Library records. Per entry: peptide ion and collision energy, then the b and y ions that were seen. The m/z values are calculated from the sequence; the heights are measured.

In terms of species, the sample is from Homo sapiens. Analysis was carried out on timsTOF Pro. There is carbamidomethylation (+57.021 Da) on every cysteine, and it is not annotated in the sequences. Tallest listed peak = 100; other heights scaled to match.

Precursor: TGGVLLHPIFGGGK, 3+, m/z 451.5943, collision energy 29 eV
465.246;100% [y5]
675.382;98% [y7]
318.177;44% [y4]
925.525;18% [y9]
626.364;16% [y13^2+]
812.441;16% [y8]

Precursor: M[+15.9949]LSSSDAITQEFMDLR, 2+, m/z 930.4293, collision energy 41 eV
708.287;100% [b7]
1152.572;90% [y9]
821.371;71% [b8]
637.250;70% [b6]
922.419;70% [b9]
1179.520;69% [b11]
522.223;59% [b5]
1039.488;30% [y8]
1425.668;29% [y12]
534.270;27% [y4]
1050.477;16% [b10]

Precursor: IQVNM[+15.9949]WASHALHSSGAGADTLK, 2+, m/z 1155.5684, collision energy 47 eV
1156.596;100% [y12]
602.297;98% [b5]
604.330;95% [y6]
732.389;92% [y8]
819.421;92% [y9]
859.413;67% [b7]
361.245;63% [y3]
1083.504;51% [b9]
476.271;48% [y4]
1043.512;44% [y11]
906.453;13% [y10]
1154.541;13% [b10]
1491.716;12% [b13]